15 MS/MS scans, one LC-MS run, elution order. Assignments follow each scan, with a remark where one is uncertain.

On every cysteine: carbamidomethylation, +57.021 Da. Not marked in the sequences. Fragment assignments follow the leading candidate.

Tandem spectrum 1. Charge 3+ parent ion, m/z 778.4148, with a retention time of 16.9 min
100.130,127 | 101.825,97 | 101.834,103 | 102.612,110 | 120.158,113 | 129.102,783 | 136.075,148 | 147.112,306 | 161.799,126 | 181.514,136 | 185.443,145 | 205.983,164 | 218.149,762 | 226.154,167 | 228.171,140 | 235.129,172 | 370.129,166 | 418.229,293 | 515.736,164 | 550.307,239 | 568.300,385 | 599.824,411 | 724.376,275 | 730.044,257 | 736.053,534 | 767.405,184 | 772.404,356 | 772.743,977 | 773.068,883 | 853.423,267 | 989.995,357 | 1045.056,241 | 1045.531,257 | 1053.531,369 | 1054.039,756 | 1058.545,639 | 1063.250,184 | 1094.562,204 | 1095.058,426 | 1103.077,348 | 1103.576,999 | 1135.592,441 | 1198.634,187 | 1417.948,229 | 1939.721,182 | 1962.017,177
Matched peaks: -
Proposed sequence: unidentified

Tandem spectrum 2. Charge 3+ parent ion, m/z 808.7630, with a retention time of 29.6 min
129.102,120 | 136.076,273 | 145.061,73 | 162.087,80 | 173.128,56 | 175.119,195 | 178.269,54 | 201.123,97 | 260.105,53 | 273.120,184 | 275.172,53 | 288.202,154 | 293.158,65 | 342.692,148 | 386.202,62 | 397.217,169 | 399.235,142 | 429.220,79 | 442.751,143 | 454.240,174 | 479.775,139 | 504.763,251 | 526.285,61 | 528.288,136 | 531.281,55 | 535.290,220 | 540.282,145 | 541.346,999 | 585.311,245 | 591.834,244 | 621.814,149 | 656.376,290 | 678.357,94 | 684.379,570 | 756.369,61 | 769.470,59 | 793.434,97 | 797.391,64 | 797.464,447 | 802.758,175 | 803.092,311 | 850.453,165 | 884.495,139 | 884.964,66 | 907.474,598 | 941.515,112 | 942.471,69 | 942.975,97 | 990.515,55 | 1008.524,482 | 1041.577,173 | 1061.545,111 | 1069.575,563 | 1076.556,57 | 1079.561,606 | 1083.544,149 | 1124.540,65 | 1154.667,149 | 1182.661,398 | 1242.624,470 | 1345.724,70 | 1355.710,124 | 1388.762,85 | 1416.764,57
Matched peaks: 175.119 y1 | 541.346 y5 | 656.376 y6 | 793.434 y7 | 397.217 y7++ | 850.453 y8 | 907.474 y9 | 454.240 y9++ | 1008.524 y10 | 504.763 y10++ | 1079.561 y11 | 540.282 y11++ | 1242.624 y12 | 621.814 y12++ | 1355.710 y13 | 678.357 y13++ | 429.220 b5 | 528.288 b6 | 585.311 b7 | 293.158 b7++ | 684.379 b8 | 342.692 b8++ | 797.464 b9 | 399.235 b9++ | 884.495 b10 | 442.751 b10++ | 941.515 b11 | 1069.575 b12 | 535.290 b12++ | 1182.661 b13 | 591.834 b13++ | 1345.724 b14 | 1416.764 b15 | 884.964 b19++ | 942.471 b20++ | 990.515 y10-H2O | 1061.545 y11-H2O | 531.281 y11-H2O++ | 526.285 b12-H2O++ | 769.470 a9 | 1041.577 a12 | 1154.667 a13 | 1388.762 a15 | 802.758 precursor-H2O+++ | 803.092 precursor-NH3+++ | 145.061 internal SG | 173.128 internal LS-CO | 201.123 internal LS | 273.120 internal SGQ | 386.202 internal LSGQ | 136.076 immonium Y | 942.975 b20++ 13C
Proposed sequence: RSGAGVGVLSGQLYATGGHDGPLVR
How sure: secure
PTMs: none | Theoretical neutral mass: 2423.2670 Da | Precursor error: +0.1 ppm

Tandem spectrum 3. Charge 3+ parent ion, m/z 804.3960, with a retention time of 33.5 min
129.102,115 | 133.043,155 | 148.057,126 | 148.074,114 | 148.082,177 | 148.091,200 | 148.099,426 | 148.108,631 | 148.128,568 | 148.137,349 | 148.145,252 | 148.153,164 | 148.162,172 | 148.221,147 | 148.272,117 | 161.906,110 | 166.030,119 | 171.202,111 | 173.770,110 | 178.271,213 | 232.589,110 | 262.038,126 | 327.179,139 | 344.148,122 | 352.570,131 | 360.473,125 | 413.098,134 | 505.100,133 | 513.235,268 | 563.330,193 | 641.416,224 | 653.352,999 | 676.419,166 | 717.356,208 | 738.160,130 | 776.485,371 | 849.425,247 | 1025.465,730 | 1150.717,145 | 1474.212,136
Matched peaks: 653.352 y5 | 327.179 y5++ | 1025.465 y8 | 513.235 y8++ | 717.356 b7 | 148.091 b3-H2O++ | 133.043 immonium C(cam)
Proposed sequence: KSPSPGYPLVCVTPCDPHFPR
How sure: uncertain

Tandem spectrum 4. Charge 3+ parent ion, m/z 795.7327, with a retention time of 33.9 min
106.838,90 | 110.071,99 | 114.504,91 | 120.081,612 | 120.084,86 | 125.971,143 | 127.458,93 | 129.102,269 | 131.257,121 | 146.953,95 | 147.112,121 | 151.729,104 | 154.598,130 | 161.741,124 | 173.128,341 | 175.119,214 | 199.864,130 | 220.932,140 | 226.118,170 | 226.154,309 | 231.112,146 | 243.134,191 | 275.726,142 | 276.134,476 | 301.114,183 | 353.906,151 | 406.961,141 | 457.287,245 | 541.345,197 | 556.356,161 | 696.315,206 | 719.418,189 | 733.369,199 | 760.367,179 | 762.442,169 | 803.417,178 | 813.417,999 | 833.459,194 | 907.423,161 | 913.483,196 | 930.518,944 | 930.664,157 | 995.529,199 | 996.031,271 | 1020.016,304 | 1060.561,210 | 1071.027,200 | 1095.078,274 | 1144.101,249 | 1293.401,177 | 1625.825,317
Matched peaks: 147.112 y1 | 457.287 y4 | 556.356 y5 | 719.418 y6 | 833.459 y7 | 930.518 y8 | 1625.825 y13 | 813.417 y13++ | 1020.016 y17++ | 276.134 b3 | 760.367 b8 | 129.102 y1-H2O | 226.154 y2-H2O | 913.483 y8-NH3 | 1060.561 y9-NH3 | 301.114 internal GDQ | 696.315 internal PKYCF | 120.081 immonium F
Proposed sequence: AGFAGDQIPKYCFPNYVGRPK
How sure: probable
PTMs: only the fixed ones | Theoretical neutral mass: 2384.1736 Da | Precursor error: +1.1 ppm

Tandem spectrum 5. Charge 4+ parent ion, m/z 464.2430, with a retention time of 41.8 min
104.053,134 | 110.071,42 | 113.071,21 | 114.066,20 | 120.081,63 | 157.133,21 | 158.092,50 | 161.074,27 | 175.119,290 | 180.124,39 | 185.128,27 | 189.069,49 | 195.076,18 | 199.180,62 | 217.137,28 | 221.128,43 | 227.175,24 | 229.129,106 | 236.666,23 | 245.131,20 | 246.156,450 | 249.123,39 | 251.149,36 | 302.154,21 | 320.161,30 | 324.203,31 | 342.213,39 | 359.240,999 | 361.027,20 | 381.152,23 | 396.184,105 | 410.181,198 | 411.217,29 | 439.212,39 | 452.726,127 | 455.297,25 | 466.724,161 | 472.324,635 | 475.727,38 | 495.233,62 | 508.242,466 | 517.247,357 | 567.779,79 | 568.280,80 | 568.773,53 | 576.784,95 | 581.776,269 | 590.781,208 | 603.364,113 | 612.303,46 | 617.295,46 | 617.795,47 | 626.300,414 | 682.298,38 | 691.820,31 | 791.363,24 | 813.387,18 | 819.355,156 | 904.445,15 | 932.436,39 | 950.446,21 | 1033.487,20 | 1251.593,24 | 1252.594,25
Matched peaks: 175.119 y1 | 246.156 y2 | 359.240 y3 | 180.124 y3++ | 472.324 y4 | 236.666 y4++ | 603.364 y5 | 189.069 b2 | 302.154 b3 | 439.212 b4 | 682.298 b6 | 819.355 b7 | 410.181 b7++ | 932.436 b8 | 466.724 b8++ | 1033.487 b9 | 517.247 b9++ | 590.781 b10++ | 1251.593 b11 | 626.300 b11++ | 691.820 b12++ | 158.092 y1-NH3 | 229.129 y2-NH3 | 342.213 y3-NH3 | 455.297 y4-NH3 | 508.242 b9-H2O++ | 581.776 b10-H2O++ | 617.295 b11-H2O++ | 161.074 a2 | 411.217 a4 | 791.363 a7 | 904.445 a8 | 157.133 internal LA-CO | 185.128 internal LA | 199.180 internal LL-CO | 217.137 internal ML-CO | 221.128 internal TF-CO | 227.175 internal LL | 245.131 internal ML | 249.123 internal TF | 251.149 internal LH | 320.161 internal TFA | 381.152 internal HQD | 104.053 immonium M | 110.071 immonium H | 120.081 immonium F | 617.795 b11-H2O++ 13C | 1252.594 b11 13C
Proposed sequence: GMLHQDHITFAMLLAR
How sure: secure
PTMs: none | Theoretical neutral mass: 1852.9440 Da | Precursor error: -0.6 ppm

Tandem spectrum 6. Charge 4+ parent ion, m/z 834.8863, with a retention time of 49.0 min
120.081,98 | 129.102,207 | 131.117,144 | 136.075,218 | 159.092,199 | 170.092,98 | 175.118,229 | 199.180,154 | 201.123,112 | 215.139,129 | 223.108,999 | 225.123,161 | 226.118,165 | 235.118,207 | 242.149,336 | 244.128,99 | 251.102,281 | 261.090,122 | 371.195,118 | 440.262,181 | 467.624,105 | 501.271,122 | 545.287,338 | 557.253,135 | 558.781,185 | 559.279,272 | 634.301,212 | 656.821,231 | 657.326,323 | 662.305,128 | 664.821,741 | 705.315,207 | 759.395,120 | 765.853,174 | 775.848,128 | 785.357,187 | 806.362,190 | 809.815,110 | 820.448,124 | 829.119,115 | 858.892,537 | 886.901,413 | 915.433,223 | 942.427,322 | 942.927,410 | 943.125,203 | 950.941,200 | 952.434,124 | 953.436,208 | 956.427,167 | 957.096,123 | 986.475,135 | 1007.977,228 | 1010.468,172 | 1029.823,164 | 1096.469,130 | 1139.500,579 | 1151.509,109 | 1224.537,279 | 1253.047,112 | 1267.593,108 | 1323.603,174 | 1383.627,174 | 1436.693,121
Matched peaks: 175.118 y1 | 545.287 y4 | 705.315 y5 | 806.362 y6 | 953.436 y7 | 1139.500 y9 | 1267.593 y10 | 634.301 y10++ | 886.901 y15++ | 950.941 y16++ | 251.102 b2 | 1096.469 b9 | 1224.537 b10 | 1323.603 b11 | 662.305 b11++ | 1436.693 b12 | 775.848 y13-H2O++ | 942.427 y16-NH3++ | 223.108 a2 | 201.123 internal SL | 242.149 internal LQ | 244.128 internal DK | 261.090 internal ME | 120.081 immonium F | 136.075 immonium Y | 942.927 y16-NH3++ 13C
Proposed sequence: SYMESLRNDQVLQGFSVDKGEFTCPLCR
How sure: probable
PTMs: only the fixed ones | Theoretical neutral mass: 3335.5373 Da | Precursor error: -6.4 ppm

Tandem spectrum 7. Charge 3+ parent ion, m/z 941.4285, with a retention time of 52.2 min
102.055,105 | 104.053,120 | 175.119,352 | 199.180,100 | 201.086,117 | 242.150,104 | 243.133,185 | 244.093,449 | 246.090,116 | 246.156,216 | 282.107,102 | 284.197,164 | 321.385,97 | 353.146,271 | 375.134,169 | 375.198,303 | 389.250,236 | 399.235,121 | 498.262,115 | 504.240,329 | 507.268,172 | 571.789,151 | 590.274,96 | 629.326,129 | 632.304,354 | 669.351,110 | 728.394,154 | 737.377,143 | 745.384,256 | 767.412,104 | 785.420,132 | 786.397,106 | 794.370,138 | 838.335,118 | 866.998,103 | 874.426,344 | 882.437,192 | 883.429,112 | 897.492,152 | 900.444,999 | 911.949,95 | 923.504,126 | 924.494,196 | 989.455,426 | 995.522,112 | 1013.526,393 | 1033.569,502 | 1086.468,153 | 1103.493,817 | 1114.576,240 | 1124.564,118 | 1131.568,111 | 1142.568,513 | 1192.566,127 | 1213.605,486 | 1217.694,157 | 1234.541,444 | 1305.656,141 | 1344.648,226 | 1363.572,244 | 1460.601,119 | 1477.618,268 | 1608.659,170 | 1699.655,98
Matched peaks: 175.119 y1 | 246.156 y2 | 243.133 b2 | 399.235 b3 | 629.326 b5 | 728.394 b6 | 785.420 b7 | 900.444 b8 | 1013.526 b9 | 507.268 b9++ | 1142.568 b10 | 571.789 b10++ | 1213.605 b11 | 1344.648 b12 | 794.370 b14++ | 1103.493 b19++ | 1460.601 y12-H2O | 767.412 b7-H2O | 882.437 b8-H2O | 995.522 b9-H2O | 498.262 b9-H2O++ | 1124.564 b10-H2O | 102.055 a1 | 1114.576 a10 | 201.086 internal EA | 242.150 internal LQ | 244.093 internal NE | 246.090 internal MN | 375.134 internal MNE | 104.053 immonium M
Proposed sequence: ELRETVGDLEAMNEM[Oxidation]NDELQENAR
How sure: probable
PTMs: oxidation on M15 | Theoretical neutral mass: 2821.2495 Da | Precursor error: +5.0 ppm

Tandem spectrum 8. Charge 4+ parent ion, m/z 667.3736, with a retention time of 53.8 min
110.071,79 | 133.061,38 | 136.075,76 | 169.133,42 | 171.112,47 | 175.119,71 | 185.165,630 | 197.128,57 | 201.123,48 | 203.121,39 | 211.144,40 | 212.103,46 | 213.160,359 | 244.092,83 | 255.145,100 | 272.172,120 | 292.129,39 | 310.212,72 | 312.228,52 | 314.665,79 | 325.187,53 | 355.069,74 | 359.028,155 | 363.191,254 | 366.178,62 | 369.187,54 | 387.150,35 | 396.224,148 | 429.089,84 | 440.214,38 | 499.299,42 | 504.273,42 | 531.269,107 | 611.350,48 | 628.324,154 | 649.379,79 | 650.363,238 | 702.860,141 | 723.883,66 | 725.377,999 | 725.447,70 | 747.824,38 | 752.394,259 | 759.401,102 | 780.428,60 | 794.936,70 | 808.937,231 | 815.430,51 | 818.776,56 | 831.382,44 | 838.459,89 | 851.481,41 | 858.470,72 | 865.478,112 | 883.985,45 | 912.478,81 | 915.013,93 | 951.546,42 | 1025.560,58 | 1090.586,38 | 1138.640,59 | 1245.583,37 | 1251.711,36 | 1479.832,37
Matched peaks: 175.119 y1 | 531.269 y4 | 628.324 y5 | 314.665 y5++ | 725.377 y6 | 363.191 y6++ | 838.459 y7 | 951.546 y8 | 883.985 y15++ | 818.776 y22+++ | 213.160 b2 | 312.228 b3 | 858.470 b16++ | 915.013 b17++ | 1025.560 y18-H2O++ | 185.165 a2 | 169.133 internal PV-CO | 171.112 internal VA | 197.128 internal PV | 201.123 internal IS | 211.144 internal IP | 366.178 internal LHD | 110.071 immonium H
Proposed sequence: LVVATDISTHSLILHDLIPPPVCR
How sure: probable
PTMs: only the fixed ones | Theoretical neutral mass: 2665.4625 Da | Precursor error: +1.0 ppm

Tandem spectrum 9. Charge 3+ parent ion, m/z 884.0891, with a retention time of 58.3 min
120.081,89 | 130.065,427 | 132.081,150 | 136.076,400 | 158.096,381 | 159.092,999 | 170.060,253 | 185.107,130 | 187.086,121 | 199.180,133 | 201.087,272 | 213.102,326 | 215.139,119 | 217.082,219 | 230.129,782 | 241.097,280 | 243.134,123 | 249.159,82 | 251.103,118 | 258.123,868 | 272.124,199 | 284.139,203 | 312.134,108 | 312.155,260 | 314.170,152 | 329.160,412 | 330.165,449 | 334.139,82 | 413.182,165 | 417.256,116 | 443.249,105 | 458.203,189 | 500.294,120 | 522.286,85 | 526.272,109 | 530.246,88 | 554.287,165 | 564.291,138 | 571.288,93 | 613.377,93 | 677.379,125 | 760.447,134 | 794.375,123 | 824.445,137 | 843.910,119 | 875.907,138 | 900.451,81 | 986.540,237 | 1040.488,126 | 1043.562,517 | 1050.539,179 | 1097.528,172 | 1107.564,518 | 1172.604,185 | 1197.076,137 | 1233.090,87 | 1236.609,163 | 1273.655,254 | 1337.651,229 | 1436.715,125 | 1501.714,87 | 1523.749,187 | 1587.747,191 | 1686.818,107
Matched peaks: 417.256 y3 | 564.291 y4 | 677.379 y5 | 824.445 y6 | 1050.539 y8 | 1107.564 y9 | 554.287 y9++ | 1236.609 y10 | 1337.651 y11 | 1587.747 y13 | 794.375 y13++ | 875.907 y14++ | 1040.488 y17++ | 1197.076 y20++ | 258.123 b2 | 329.160 b3 | 458.203 b4 | 571.288 b5 | 900.451 b8 | 500.294 y4-CH4SO | 613.377 y5-CH4SO | 760.447 y6-CH4SO | 986.540 y8-CH4SO | 1043.562 y9-CH4SO | 522.286 y9-CH4SO++ | 1172.604 y10-CH4SO | 1273.655 y11-CH4SO | 1436.715 y12-CH4SO | 1523.749 y13-CH4SO | 1686.818 y14-CH4SO | 843.910 y14-CH4SO++ | 230.129 a2 | 201.087 internal AE | 215.139 internal EL-CO | 217.082 internal SE | 243.134 internal EL | 251.103 internal YS | 272.124 internal AAE | 312.155 internal ELS-H2O | 314.170 internal AEL | 330.165 internal ELS | 443.249 internal LSEL | 120.081 immonium F | 136.076 immonium Y | 159.092 immonium W
Proposed sequence: WAAELSELYSYTEGPEFLM[Oxidation]NRK
How sure: secure
PTMs: oxidation on M19 | Theoretical neutral mass: 2649.2421 Da | Precursor error: +1.3 ppm

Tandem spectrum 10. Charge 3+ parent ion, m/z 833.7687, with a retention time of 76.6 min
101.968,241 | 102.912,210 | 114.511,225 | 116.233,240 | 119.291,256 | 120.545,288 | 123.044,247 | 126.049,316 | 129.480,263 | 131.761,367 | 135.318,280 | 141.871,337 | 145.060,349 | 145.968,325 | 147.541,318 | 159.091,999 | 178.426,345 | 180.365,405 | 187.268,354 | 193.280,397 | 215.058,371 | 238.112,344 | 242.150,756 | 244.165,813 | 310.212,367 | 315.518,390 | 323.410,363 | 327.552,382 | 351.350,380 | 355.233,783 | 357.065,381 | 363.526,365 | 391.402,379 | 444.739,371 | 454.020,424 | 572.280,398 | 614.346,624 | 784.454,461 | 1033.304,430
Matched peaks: 244.165 y2 | 614.346 y5 | 784.454 y7 | 242.150 b3 | 355.233 b4 | 159.091 immonium W
Proposed sequence: AGLILSQLGDLSSWCNGLLQEPK
How sure: uncertain

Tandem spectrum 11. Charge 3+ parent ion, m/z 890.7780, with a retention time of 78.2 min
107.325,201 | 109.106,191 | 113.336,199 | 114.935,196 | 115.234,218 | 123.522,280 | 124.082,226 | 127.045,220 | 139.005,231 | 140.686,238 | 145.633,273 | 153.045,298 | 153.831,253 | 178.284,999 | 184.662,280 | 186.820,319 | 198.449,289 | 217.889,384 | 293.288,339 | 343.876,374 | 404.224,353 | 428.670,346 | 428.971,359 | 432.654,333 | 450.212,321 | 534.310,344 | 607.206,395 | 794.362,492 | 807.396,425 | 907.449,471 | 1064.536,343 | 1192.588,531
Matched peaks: 404.224 y3 | 794.362 y6 | 907.449 y7 | 807.396 b7
Proposed sequence: HEDLLAQATGIESLEGVLQMMQTR
How sure: uncertain

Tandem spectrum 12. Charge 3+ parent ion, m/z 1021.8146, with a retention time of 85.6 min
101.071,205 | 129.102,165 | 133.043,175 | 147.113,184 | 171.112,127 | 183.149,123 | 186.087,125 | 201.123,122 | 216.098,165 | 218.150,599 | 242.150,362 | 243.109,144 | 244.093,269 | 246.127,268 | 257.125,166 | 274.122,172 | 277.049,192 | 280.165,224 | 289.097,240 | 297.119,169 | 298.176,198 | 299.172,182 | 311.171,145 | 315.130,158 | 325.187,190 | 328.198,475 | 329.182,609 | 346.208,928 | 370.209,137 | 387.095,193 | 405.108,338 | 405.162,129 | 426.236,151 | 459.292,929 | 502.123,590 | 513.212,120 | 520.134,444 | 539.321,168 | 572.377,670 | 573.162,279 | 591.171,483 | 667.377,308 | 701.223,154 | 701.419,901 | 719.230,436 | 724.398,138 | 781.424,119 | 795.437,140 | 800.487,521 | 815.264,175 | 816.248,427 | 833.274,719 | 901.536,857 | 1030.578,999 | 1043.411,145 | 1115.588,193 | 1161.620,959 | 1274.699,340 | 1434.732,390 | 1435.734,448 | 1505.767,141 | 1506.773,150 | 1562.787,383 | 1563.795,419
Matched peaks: -
Proposed sequence: unknown

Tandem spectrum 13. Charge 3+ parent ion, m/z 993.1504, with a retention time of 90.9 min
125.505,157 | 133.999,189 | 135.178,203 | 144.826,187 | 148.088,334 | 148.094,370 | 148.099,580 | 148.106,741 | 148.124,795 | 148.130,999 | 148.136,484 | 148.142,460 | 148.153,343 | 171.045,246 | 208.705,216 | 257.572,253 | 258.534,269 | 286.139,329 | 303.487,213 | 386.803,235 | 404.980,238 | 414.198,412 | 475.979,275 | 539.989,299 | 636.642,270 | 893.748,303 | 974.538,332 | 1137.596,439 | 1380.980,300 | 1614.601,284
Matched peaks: 974.538 y8 | 1137.596 y9 | 286.139 b3 | 414.198 b4
Proposed sequence: GDLQPQLDSALQDVNDMYLLLEETEK
How sure: uncertain

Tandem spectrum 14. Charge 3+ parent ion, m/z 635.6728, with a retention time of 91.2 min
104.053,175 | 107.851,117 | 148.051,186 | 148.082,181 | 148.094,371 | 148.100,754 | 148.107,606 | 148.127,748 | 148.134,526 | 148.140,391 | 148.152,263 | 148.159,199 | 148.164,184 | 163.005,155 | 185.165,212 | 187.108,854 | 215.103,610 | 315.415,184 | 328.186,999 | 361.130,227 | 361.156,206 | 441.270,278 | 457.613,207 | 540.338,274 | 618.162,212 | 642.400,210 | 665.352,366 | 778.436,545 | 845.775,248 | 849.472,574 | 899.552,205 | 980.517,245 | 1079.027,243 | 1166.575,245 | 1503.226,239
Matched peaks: 665.352 y5 | 778.436 y6 | 849.472 y7 | 980.517 y8 | 1166.575 y10 | 215.103 b2 | 328.186 b3 | 441.270 b4 | 540.338 b5 | 187.108 a2 | 104.053 immonium M
Proposed sequence: DVLLVAQGEMALEEFLK
How sure: secure
PTMs: none | Theoretical neutral mass: 1903.9965 Da | Precursor error: +0.0 ppm

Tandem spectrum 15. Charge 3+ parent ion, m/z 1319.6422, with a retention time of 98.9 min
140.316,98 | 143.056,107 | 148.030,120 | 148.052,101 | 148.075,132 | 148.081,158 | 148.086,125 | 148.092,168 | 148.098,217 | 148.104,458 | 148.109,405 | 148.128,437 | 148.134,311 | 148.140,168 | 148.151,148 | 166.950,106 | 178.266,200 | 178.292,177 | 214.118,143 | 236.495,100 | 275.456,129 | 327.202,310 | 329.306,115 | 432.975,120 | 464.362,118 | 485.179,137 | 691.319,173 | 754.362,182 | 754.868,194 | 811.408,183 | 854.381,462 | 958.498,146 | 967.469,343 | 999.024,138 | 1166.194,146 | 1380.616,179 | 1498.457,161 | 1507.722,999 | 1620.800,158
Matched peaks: 691.319 y6 | 854.381 y7 | 967.469 y8 | 1507.722 y13 | 754.362 y13++ | 1620.800 y14 | 214.118 b2 | 327.202 b3 | 958.498 b9 | 754.868 y13++ 13C
Proposed sequence: NVILTSGCIIGACCNLNTFEVIPENTVIYGADCLR
How sure: uncertain

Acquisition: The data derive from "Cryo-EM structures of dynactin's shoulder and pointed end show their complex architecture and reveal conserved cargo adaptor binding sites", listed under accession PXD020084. The sample originates from Homo sapiens. Experimental condition: run type: fraction series; material: purified dynactin complex from brain; treatment: BS3 crosslinking; dose: 1.5 mM BS3; time: 2 hours crosslinking at 4 °C; extract: peptide size exclusion crosslink enrichment; fraction: SEC fraction 10. The proteins underwent trypsin digestion. Source instrument: Orbitrap Fusion Lumos.